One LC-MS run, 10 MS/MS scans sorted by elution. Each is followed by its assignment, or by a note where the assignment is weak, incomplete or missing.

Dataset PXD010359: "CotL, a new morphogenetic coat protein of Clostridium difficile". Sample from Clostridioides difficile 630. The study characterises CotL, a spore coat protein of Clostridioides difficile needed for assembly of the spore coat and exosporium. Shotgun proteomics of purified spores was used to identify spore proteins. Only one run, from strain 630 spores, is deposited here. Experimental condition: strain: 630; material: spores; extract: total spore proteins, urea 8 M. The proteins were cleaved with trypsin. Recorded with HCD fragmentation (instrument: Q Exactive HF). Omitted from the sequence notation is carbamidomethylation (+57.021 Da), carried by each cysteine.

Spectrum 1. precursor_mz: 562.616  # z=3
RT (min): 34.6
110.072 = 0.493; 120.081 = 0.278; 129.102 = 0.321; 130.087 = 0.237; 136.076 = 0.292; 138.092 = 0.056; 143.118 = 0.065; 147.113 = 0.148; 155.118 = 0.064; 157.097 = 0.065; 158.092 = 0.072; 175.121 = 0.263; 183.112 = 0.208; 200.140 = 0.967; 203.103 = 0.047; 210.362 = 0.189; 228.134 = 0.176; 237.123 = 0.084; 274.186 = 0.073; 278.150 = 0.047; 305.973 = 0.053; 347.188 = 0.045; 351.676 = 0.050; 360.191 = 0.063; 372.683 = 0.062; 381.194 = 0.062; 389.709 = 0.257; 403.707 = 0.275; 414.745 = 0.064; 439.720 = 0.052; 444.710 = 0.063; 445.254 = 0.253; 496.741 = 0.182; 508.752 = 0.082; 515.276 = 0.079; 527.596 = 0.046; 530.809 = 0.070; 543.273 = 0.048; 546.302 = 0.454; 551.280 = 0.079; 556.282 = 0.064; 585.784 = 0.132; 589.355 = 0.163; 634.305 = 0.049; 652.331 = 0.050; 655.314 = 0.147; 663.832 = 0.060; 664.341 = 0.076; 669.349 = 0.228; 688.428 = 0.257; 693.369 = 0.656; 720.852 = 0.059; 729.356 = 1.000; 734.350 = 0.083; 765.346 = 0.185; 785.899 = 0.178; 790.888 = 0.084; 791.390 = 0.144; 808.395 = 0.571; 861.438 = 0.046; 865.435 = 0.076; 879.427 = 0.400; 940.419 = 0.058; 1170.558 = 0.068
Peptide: NLMRPGHADFTGNVR as its M+1 isotope (99%)
Formula: C71H113N25O21S | Calculated monoisotopic mass: 1683.8264 Da | Cleavages seen: 12 of 14 | Protein: Chorismate synthase (aroC, Q187E5) | Position in protein: 99-113 | Stretches of unproven order: P5-G6, G12-N13
Annotation:
  110.072 immonium H
  120.081 immonium F
  158.092 y(1)-NH3
  175.121 y(1)
  200.140 a(2)
  228.134 b(2)
  274.186 y(2)
  347.188 y(6)++
  403.707 b(7)++
  445.254 y(4)
  496.741 b(9)++
  508.752 y(9)++
  515.276 b(4)
  546.302 y(5)
  556.282 precursor-H2O+++
  585.784 y(11)++
  652.331 b(6)-NH3
  655.314 y(12)-NH3++
  663.832 y(12)++
  669.349 b(6)
  693.369 y(6)
  720.852 y(13)-NH3++
  729.356 y(13)++
  785.899 y(14)++
  808.395 y(7)
  861.438 y(8)-H2O
  879.427 y(8)
  1170.558 y(11)

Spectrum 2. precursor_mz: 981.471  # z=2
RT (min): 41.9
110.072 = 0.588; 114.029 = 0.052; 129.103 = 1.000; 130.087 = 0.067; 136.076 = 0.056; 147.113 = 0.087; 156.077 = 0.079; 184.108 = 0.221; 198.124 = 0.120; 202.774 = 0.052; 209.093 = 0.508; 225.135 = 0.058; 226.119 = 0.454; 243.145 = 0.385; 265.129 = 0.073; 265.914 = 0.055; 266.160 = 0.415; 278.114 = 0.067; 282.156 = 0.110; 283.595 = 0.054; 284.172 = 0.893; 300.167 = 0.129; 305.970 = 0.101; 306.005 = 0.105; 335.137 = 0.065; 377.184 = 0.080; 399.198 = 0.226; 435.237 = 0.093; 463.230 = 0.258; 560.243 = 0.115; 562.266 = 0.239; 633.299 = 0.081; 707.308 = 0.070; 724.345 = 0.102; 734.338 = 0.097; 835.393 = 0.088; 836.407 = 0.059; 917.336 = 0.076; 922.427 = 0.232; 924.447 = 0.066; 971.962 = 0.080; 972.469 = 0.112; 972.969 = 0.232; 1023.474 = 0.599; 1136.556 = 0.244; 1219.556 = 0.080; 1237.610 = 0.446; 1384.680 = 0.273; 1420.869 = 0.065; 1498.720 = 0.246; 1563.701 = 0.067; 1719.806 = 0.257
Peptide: NKGYNFTITSTTAYDHK as its M+1 isotope (98%)
Formula: C87H129N23O29 | Calculated monoisotopic mass: 1959.9327 Da | Cleavages seen: 14 of 16 | Protein: Spore cortex-lytic enzyme pre-pro-form (sleC, Q188Z5) | Position in protein: 228-244 | Stretches of unproven order: N1-K2
Annotation:
  110.072 immonium H
  129.103 y(1)-H2O
  130.087 y(1)-NH3
  136.076 immonium Y
  147.113 y(1)
  225.135 b(2)-H2O
  226.119 b(2)-NH3
  243.145 b(2)
  266.160 y(2)-H2O
  278.114 int. YN
  282.156 b(3)-H2O
  284.172 y(2)
  300.167 b(3)
  335.137 int. GYN
  399.198 y(3)
  435.237 a(4)
  463.230 b(4)
  560.243 b(5)-NH3
  562.266 y(4)
  633.299 y(5)
  707.308 b(6)-NH3
  724.345 b(6)
  835.393 y(7)
  922.427 y(8)
  971.962 precursor-H2O++
  972.469 precursor-NH3++
  972.969 precursor-NH3++ isotope
  1023.474 y(9)
  1136.556 y(10)
  1237.610 y(11)
  1384.680 y(12)
  1498.720 y(13)

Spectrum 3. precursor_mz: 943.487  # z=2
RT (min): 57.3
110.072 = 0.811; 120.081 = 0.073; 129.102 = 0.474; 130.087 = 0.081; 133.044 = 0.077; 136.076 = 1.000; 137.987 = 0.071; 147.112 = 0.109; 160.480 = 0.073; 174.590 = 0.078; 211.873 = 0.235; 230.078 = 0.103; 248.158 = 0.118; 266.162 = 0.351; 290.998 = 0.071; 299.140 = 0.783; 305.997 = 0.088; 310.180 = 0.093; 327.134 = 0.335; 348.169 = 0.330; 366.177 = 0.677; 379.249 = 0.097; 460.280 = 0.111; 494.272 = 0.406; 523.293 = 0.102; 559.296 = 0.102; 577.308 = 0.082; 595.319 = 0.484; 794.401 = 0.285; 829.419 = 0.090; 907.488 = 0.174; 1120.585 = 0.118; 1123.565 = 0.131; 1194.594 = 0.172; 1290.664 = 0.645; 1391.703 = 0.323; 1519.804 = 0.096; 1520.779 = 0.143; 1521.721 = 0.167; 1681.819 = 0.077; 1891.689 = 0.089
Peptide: DLHKTPELGLEEFQTK as its M+1 isotope (90%)
Formula: C84H133N21O28 | Calculated monoisotopic mass: 1883.9629 Da | Cleavages seen: 6 of 15 | Protein: Peptidase, M20D family (CD630_13980, Q18BR9) | Position in protein: 24-39 | Stretches of unproven order: D1-H3, P6-E12, F13-Q14
Annotation:
  110.072 immonium H
  120.081 immonium F
  129.102 y(1)-H2O
  130.087 y(1)-NH3
  147.112 y(1)
  248.158 y(2)
  266.162 int. HK
  348.169 b(3)-H2O
  366.177 b(3)
  494.272 b(4)
  523.293 y(4)
  577.308 b(5)-H2O
  595.319 b(5)
  1290.664 y(11)
  1391.703 y(12)
  1519.804 y(13)

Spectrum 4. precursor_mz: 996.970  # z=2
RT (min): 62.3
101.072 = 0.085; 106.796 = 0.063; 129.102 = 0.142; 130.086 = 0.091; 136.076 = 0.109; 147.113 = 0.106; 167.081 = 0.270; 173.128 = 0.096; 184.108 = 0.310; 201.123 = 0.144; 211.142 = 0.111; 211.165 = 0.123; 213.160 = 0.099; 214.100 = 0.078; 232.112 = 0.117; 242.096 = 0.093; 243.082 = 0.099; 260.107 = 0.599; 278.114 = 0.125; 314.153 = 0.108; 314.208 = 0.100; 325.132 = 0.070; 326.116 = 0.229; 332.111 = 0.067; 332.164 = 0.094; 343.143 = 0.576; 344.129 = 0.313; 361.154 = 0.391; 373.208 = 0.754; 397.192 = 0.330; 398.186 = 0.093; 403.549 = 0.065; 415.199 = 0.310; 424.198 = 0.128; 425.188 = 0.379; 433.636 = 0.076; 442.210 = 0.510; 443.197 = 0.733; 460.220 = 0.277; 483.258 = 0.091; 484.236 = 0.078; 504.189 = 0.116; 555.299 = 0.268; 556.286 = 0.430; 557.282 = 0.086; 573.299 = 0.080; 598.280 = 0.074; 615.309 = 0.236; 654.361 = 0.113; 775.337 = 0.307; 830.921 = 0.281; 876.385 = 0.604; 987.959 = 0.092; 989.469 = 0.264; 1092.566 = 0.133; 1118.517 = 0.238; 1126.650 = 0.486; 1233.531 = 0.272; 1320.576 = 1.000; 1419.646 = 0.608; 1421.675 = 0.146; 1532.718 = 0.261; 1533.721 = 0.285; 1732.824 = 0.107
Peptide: QMTVLVSDEITCNQPEK as its M+1 isotope (99%)
Formula: C82H138N22O31S2 | Calculated monoisotopic mass: 1990.9340 Da | Cleavages seen: 13 of 16 | Protein: Large ribosomal subunit protein uL2 (rplB, Q18CG3) | Position in protein: 15-31 | Stretches of unproven order: Q1-M2, N13-Q14, P15-E16
Annotation:
  101.072 a(1)
  129.102 y(1)-H2O
  130.086 y(1)-NH3
  147.113 y(1)
  173.128 int. TV-CO
  201.123 int. TV
  213.160 int. VL
  232.112 a(2)
  242.096 b(2)-H2O
  243.082 b(2)-NH3
  260.107 b(2)
  314.153 int. MTV-H2O
  314.208 int. TVL
  332.111 int. SDE
  332.164 int. MTV
  343.143 b(3)-H2O
  344.129 b(3)-NH3
  361.154 b(3)
  373.208 y(3)
  442.210 b(4)-H2O
  443.197 b(4)-NH3
  460.220 b(4)
  483.258 y(4)-H2O
  484.236 y(4)-NH3
  504.189 int. TCNQ
  555.299 b(5)-H2O
  556.286 b(5)-NH3
  573.299 b(5)
  598.280 y(5)-NH3
  615.309 y(5)
  654.361 b(6)-H2O
  775.337 y(6)
  876.385 y(7)
  987.959 precursor-NH3++
  989.469 y(8)
  1118.517 y(9)
  1233.531 y(10)
  1320.576 y(11)
  1419.646 y(12)
  1532.718 y(13)
  1533.721 y(13) isotope
  1732.824 y(15)

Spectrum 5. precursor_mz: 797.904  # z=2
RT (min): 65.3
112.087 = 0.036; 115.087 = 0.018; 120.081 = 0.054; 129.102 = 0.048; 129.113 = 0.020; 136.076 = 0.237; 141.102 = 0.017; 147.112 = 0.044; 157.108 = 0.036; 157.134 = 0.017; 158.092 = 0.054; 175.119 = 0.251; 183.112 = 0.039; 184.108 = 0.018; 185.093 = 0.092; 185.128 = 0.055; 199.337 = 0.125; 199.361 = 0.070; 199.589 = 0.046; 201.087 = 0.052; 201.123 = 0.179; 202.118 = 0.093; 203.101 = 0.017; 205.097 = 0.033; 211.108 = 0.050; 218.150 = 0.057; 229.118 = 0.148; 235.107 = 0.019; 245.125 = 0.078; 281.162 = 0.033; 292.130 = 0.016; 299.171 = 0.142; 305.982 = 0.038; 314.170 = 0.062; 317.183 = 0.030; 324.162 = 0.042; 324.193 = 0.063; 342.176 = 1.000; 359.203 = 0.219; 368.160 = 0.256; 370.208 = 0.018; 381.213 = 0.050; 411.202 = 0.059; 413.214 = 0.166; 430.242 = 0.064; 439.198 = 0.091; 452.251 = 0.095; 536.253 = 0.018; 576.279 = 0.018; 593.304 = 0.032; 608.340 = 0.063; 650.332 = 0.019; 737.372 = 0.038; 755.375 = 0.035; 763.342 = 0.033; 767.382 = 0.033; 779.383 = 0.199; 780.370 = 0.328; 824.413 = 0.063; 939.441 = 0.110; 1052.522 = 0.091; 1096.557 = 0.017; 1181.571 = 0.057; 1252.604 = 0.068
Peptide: EVLAELDSEGVAYAK as its M+1 isotope (99%)
Formula: C70H112N16O26 | Calculated monoisotopic mass: 1592.7934 Da | Cleavages seen: 12 of 14 | Protein: Phosphoenolpyruvate-protein phosphotransferase (ptsI, Q183J1) | Position in protein: 407-421 | Stretches of unproven order: E1-V2, G10-V11
Annotation:
  129.102 y(1)-H2O
  136.076 immonium Y
  147.112 y(1)
  201.123 a(2)
  211.108 b(2)-H2O
  218.150 y(2)
  229.118 b(2)
  314.170 int. LAE
  324.193 b(3)-H2O
  381.213 y(3)
  452.251 y(4)
  608.340 y(6)
  737.372 y(7)
  824.413 y(8)
  939.441 y(9)
  1052.522 y(10)
  1181.571 y(11)
  1252.604 y(12)

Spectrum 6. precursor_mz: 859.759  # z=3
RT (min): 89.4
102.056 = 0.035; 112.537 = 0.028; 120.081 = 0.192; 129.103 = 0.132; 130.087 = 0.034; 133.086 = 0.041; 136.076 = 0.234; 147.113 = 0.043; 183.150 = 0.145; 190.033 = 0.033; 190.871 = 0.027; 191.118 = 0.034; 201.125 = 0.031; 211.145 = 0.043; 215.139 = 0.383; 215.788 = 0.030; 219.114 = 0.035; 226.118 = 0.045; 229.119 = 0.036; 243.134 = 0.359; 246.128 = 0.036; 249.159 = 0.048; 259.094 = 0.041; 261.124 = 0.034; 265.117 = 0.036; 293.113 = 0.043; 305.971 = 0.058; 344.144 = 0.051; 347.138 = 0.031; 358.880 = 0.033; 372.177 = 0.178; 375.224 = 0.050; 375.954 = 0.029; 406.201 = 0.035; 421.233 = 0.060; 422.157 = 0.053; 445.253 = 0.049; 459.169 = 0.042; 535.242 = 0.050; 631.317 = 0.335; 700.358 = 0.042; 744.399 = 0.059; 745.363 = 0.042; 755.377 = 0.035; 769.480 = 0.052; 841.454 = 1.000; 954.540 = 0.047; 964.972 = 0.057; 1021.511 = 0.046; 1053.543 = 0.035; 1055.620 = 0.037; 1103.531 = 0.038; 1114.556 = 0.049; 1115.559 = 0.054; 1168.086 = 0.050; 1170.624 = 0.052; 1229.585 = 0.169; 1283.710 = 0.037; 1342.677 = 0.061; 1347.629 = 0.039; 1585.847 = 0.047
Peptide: IEEYIDDIDKIDCLPIGENVGR as its M+1 isotope (99%)
Formula: C111H178N28O40S | Calculated monoisotopic mass: 2575.2476 Da | Cleavages seen: 12 of 21 | Protein: Phosphoglucosamine mutase (glmM, Q18CL0) | Position in protein: 127-148 | Stretches of unproven order: I1-E2, D6-K10, G17-E18, N19-R22
Annotation:
  102.056 immonium E
  136.076 immonium Y
  183.150 int. LP-CO
  201.125 int. ID-CO
  211.145 int. LP
  215.139 a(2)
  229.119 int. ID
  243.134 b(2)
  259.094 int. EE
  265.117 int. EY-CO
  293.113 int. EY
  344.144 int. IDD
  372.177 b(3)
  421.233 y(8)++
  422.157 int. EEY
  445.253 y(4)
  459.169 int. DDID
  535.242 b(4)
  631.317 y(6)
  744.399 y(7)
  841.454 y(8)
  954.540 y(9)
  964.972 y(17)++
  1021.511 y(18)++
  1114.556 y(10)
  1115.559 y(10) isotope
  1229.585 y(11)
  1342.677 y(12)

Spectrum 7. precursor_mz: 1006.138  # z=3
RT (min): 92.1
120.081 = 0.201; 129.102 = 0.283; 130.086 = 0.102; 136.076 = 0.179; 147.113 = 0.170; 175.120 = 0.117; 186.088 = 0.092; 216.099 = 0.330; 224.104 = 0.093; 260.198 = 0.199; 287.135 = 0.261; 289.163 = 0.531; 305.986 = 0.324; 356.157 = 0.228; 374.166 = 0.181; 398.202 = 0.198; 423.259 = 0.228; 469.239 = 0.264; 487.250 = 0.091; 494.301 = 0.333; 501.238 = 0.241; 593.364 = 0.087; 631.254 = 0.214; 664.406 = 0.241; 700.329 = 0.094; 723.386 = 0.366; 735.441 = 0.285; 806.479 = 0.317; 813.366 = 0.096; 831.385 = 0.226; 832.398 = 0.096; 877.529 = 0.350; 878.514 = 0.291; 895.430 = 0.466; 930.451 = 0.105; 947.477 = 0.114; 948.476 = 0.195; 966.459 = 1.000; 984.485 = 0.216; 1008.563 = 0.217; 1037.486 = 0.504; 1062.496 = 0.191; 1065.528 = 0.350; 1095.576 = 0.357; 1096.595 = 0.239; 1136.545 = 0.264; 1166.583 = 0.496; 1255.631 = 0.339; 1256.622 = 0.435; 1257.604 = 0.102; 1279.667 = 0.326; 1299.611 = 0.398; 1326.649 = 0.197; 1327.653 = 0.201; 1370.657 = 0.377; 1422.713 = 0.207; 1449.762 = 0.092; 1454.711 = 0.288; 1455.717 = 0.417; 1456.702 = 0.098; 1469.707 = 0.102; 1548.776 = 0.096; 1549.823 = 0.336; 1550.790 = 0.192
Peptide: TNASISGAEVGCQGEVGAACSMAAAAVAYLK as its M+2 isotope (95%) or TNASISGAEVGCQ[Deamidated]GEVGAACSMAAAAVAYLK as its M+1 isotope (5%)
Formula: C124H204N36O45S3 | Calculated monoisotopic mass: 3013.3943 Da | Cleavages seen: 20 of 30 | Protein: L-serine dehydratase (sdaB, Q17ZW7) | Position in protein: 271-301 | Stretches of unproven order: T1-N2, S6-E9, G11-V16, G17-A18
Annotation, assuming the first:
  129.102 y(1)-H2O
  130.086 y(1)-NH3
  136.076 immonium Y
  147.113 y(1)
  216.099 b(2)
  260.198 y(2)
  287.135 b(3)
  356.157 b(4)-H2O
  374.166 b(4)
  423.259 y(3)
  469.239 b(5)-H2O
  487.250 b(5)
  494.301 y(4)
  593.364 y(5)
  664.406 y(6)
  735.441 y(7)
  806.479 y(8)
  813.366 b(9)-H2O
  831.385 b(9)
  877.529 y(9)
  930.451 b(10)
  1008.563 y(10)
  1095.576 y(11)
  1255.631 y(12)
  1326.649 y(13)
  1327.653 y(13) isotope
  1454.711 y(15)
  1455.717 y(15) isotope

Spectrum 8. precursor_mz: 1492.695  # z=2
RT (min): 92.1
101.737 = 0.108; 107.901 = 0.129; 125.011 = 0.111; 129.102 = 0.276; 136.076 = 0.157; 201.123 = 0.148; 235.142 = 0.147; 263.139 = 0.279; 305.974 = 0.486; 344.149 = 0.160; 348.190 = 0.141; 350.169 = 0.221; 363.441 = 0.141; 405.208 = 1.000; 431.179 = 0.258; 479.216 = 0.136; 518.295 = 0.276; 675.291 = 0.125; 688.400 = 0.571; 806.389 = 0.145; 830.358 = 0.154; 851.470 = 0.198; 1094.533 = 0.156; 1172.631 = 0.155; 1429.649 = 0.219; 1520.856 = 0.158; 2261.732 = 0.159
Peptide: VYSLDDIMTASVDGSGYNDQYGLLGSNK as its M+2 isotope (75%) or VYSLDDIMTASVDGSGYN[Deamidated]DQYGLLGSNK as its M+1 isotope (15%)
Protein: Coenzyme F420:L-glutamate ligase-like domain-containing protein (CD630_19530, Q187R2) | Position in protein: 217-244
Annotation, assuming the first:
  129.102 y(1)-H2O
  136.076 immonium Y
  201.123 int. SL
  235.142 a(2)
  263.139 b(2)
  348.190 y(3)
  350.169 b(3)
  405.208 y(4)
  431.179 int. SLDD
  479.216 int. YSLD
  518.295 y(5)
  675.291 b(6)-H2O
  688.400 y(7)
  806.389 b(7)
  851.470 y(8)
  1094.533 y(10)

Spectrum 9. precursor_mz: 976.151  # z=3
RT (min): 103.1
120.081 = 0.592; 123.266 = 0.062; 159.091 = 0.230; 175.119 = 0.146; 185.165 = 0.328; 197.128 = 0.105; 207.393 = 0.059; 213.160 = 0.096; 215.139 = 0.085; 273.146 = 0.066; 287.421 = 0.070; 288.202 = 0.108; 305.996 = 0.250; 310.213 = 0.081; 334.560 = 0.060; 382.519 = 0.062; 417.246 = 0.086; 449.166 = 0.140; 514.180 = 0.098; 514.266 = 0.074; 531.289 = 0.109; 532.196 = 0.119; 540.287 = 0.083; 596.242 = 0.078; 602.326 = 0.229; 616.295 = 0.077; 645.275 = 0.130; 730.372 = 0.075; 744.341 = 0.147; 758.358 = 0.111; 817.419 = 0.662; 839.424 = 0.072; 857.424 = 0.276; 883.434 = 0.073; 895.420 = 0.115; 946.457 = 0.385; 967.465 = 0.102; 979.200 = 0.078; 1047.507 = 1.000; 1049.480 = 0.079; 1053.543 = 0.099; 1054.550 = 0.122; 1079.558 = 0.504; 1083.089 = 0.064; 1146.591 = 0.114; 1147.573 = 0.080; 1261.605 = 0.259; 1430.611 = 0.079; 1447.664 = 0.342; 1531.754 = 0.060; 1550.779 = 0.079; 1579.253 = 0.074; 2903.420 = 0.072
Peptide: LVDEDTAIITLFFGEDVTESQANELR as its M+1 isotope (99%)
Formula: C128H201N31O47 | Calculated monoisotopic mass: 2924.4291 Da | Cleavages seen: 13 of 25 | Protein: Phosphatase (CD630_25610, Q182P9) | Position in protein: 493-518 | Stretches of unproven order: L1-V2, D3-A7, I9-F13, G14-E15, D16-V17, S20-Q21
Annotation:
  120.081 immonium F
  175.119 y(1)
  185.165 a(2)
  197.128 int. IT-H2O
  213.160 b(2)
  215.139 int. IT
  288.202 y(2)
  417.246 y(3)
  449.166 int. FGED
  514.266 y(4)-NH3
  531.289 y(4)
  602.326 y(5)
  744.341 b(7)
  817.419 y(7)
  839.424 b(8)-H2O
  857.424 b(8)
  946.457 y(8)
  1047.507 y(9)
  1053.543 b(10)-H2O
  1054.550 b(10)-H2O isotope
  1261.605 y(11)
  1447.664 y(13)

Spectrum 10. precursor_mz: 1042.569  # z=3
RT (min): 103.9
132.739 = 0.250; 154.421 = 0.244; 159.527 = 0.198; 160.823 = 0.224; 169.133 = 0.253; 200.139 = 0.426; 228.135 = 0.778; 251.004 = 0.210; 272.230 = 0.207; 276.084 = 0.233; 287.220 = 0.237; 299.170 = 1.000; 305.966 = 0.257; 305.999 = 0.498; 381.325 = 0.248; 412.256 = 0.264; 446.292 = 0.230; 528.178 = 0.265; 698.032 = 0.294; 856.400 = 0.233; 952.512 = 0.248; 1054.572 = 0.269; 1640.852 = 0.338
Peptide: NIAIAMSGLTVLASAAPVFAATTGTQGYTVVK as its M+2 isotope (60%)
Annotation:
  200.139 a(2)
  228.135 b(2)
  299.170 b(3)
  412.256 b(4)
  446.292 y(4)
  952.512 y(9)
  1054.572 b(11)-NH3